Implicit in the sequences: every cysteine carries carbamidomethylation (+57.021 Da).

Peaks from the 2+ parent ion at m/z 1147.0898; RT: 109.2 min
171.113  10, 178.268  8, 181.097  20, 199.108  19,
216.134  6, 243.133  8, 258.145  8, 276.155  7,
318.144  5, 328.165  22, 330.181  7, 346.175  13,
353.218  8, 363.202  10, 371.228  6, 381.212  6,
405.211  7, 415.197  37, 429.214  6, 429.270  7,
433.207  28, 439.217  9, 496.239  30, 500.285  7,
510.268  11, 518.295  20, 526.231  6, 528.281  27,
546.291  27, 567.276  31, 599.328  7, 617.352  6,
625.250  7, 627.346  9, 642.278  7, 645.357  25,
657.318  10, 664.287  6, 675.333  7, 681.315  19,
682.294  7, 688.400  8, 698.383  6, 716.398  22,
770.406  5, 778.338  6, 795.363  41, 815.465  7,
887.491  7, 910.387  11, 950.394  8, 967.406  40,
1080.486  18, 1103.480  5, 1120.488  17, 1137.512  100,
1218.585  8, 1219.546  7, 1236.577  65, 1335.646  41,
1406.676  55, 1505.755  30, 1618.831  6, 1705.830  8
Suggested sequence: LEPTFSLVAVVGLGDNNAGYEK - confident
Chemical formula: C103H161N25O34
Calculated mass: 2292.1638 Da
Precursor error: +0.6 ppm
Matched intensity: 74%
Bond coverage: 16 of 21
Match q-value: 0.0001
Neutral mass: 2292.165 Da
Annotated peaks: {"y11": 1137.51, "y12": 1236.58, "y14": 1406.68, "y7": 795.36, "y13": 1335.65, "y9": 967.41, "y5": 567.28, "y4": 496.24, "y15": 1505.76, "internal PTFS": 433.21, "internal PTFSL": 546.29, "internal PTFSLV": 645.36, "internal PTF-H2O": 328.17, "internal PT-H2O": 181.10, "internal PT": 199.11, "y6": 681.32, "y10": 1080.49, "y11-NH3": 1120.49, "internal PTF": 346.18, "y8": 910.39, "internal VA": 171.11, "b6-H2O": 657.32, "y3": 439.22, "y12-H2O": 1218.59, "y9-NH3": 950.39, "b2": 243.13, "y2-H2O": 258.15, "y2": 276.16, "y12-NH3": 1219.55, "b6": 675.33, "b8": 887.49, "y7-NH3": 778.34, "y16": 1618.83, "internal SLVA": 371.23, "y6-NH3": 664.29, "b7-H2O": 770.41}

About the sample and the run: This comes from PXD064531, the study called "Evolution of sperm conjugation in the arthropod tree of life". The sample: organism: Cuerna striata; material: spermatostyles (pooled from several males); extract: SDS-PAGE gel slice, in-gel tryptic digest; fraction: gel slice 3. Cleaved with trypsin. Instrument used: Orbitrap Fusion Lumos.